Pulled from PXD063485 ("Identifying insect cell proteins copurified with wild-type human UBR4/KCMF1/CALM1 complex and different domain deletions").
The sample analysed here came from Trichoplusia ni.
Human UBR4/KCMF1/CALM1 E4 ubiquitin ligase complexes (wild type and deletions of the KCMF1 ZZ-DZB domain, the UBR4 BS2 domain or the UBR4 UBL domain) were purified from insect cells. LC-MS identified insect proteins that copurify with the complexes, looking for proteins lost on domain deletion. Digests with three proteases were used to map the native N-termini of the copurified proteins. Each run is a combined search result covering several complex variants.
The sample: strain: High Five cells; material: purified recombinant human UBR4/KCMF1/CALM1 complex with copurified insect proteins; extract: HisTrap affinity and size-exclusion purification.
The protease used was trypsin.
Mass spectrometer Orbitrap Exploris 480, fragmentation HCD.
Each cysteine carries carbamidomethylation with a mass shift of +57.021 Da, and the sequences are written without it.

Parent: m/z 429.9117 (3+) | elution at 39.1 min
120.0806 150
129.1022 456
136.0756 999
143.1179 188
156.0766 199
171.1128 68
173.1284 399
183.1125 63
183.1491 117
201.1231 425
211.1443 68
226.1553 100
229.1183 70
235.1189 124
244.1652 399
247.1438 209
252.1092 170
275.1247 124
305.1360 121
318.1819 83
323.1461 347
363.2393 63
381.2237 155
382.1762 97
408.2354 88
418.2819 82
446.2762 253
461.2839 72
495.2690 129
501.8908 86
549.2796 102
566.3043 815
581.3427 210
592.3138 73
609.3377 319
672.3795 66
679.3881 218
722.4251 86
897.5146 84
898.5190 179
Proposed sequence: KVFAYIANHPK
ID confidence: very high, 99%
PTMs: none | Molecular formula: C62H94N16O14 | Precursor error: -0.2 ppm | Share of listed intensity explained: 70% | Bond coverage: 6 of 10 | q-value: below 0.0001 | Protein: TD and POZ domain-containing protein 5-like (LOC113494595, A0A7E5VKI1) | Precursor neutral mass: 1286.713 Da | Residues whose order the peaks leave open: K1-A4, P10-K11
Fragment matches: y2 244.1652 | y3 381.2237 | y4 495.2690 | y5 566.3043 | y6 679.3881 | b4 446.2762 | b5 609.3377 | b6 722.4251 | y1-18 129.1022 | y2-18 226.1553 | y5-17 549.2796 | b2-17 211.1443 | b5-17 592.3138 | a4 418.2819 | a5 581.3427 | internal-HP 235.1189 | internal-VF 247.1438 | internal-NH 252.1092 | internal-VFA 318.1819 | internal-ANH 323.1461 | internal-FAY 382.1762 | immonium F 120.0806 | immonium Y 136.0756